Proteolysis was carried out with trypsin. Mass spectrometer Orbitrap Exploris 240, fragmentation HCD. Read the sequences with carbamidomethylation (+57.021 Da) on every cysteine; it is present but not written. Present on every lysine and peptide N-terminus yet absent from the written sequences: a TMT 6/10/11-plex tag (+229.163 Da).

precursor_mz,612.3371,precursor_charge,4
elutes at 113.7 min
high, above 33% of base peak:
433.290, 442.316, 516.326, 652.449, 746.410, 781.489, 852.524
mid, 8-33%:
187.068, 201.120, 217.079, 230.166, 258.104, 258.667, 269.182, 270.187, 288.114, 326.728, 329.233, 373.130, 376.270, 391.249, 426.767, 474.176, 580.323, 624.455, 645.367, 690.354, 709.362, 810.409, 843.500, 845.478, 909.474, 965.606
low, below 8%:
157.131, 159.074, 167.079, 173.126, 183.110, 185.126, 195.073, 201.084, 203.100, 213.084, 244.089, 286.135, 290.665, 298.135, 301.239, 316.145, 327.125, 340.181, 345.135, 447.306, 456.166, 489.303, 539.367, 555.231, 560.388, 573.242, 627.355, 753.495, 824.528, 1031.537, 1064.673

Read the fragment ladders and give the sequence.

The neutral mass is 2445.319 Da for the 4+ precursor at m/z 612.3371.

y ions, from the C-terminus, starting at water plus a proton (19.018):
y1 376.270: +357.252 = K(+229.16)
y2 433.290: +57.020 = G
y3 580.323: +147.033 = M(+15.99)
y4 709.362: +129.039 = E
y5 810.409: +101.047 = T
y6 909.474: +99.065 = V
Remainder from the last y ion to MH+: 1536.85 = a gap, not read here

From the N-terminus, the b series, with one proton (1.007) as its origin:
b1 329.233: +328.226 = V with the terminal +229.16
b2 442.316: +113.083 = L/I
b3 539.367: +97.051 = P
b4 652.449: +113.082 = L/I
b5 781.489: +129.040 = E
b6 852.524: +71.035 = A
b7 965.606: +113.082 = L/I
b8 1064.673: +99.067 = V

Joining the ladders at b 1064.673 and y 909.474: 473.19 = a gap, not read here

From these steps alone: VLPLEALV[473.19 Da]VTEM[Oxidation]GK. I and L are not distinguished.

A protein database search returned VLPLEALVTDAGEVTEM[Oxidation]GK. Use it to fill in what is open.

TDAGE weighs 473.176, for the gap of 473.19.
The peptide's calculated mass is 2445.344 Da.

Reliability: high
Fragment annotation: 376.270 y1, 433.290 y2, 580.323 y3, 290.665 y3²⁺, 709.362 y4, 810.409 y5, 909.474 y6, 329.233 b1, 442.316 b2, 539.367 b3, 652.449 b4, 781.489 b5, 852.524 b6, 965.606 b7, 1064.673 b8, 516.326 y3-CH4SO, 258.667 y3-CH4SO²⁺, 645.367 y4-CH4SO, 746.410 y5-CH4SO, 845.478 y6-CH4SO, 1031.537 y8-CH4SO, 301.239 a1, 624.455 a4, 753.495 a5, 824.528 a6, 157.131 internal-AL-CO, 159.074 internal-DA-CO, 173.126 internal-VT-CO, 183.110 internal-VT-H2O, 185.126 internal-AL, 187.068 internal-DA, 201.084 internal-EA, 201.120 internal-VT, 217.079 internal-TD, 244.089 internal-DAG, 258.104 internal-AGE, 286.135 internal-GEV, 288.114 internal-TDA, 298.135 internal-VTD-H2O, 316.145 internal-VTD, 340.181 internal-PLE, 345.135 internal-TDAG, 373.130 internal-DAGE, 230.166 cleaved tag